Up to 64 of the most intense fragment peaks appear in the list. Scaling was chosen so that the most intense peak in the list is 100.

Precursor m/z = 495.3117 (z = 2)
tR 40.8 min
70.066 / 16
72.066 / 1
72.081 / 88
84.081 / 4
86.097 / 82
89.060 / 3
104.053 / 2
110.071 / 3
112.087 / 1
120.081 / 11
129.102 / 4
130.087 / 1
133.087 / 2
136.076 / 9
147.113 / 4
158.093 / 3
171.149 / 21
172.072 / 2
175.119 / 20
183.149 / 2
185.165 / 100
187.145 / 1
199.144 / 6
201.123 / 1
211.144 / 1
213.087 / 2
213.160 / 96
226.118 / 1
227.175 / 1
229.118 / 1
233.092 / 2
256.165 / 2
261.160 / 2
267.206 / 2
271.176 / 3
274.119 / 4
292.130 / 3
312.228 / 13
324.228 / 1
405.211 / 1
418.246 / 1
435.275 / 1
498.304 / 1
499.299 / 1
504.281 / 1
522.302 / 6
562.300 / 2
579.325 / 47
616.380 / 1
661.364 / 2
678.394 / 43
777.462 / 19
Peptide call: VLVVGSFLR, 99%
Modifications: none
Molecular formula: C47H80N12O11
Intensity explained: 89%
Bond coverage: 6 of 8
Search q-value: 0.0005
Order not fixed by the main ion series: V1-L2, F7-L8
Fragment ions: 175.119 y1 +R; 435.275 y3 +FL; 522.302 y4 +S; 579.325 y5 +G; 678.394 y6 +V; 777.462 y7 +V; 213.160 b2 +VL; 312.228 b3 +V; 158.093 y1-NH3; 271.176 y2-NH3; 418.246 y3-NH3; 562.300 y5-NH3; 661.364 y6-NH3; 185.165 a2; 171.149 internal-VV-CO; 199.144 internal-VV; 256.165 internal-VVG; 261.160 internal-FL; 274.119 internal-GSF-H2O; 292.130 internal-GSF; 405.211 internal-GSFL; 72.081 Imm-V; 86.097 Imm-L/I; 112.087 Imm-R-NH3; 120.081 Imm-F

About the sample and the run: Digest: trypsin. Data were collected on Q Exactive.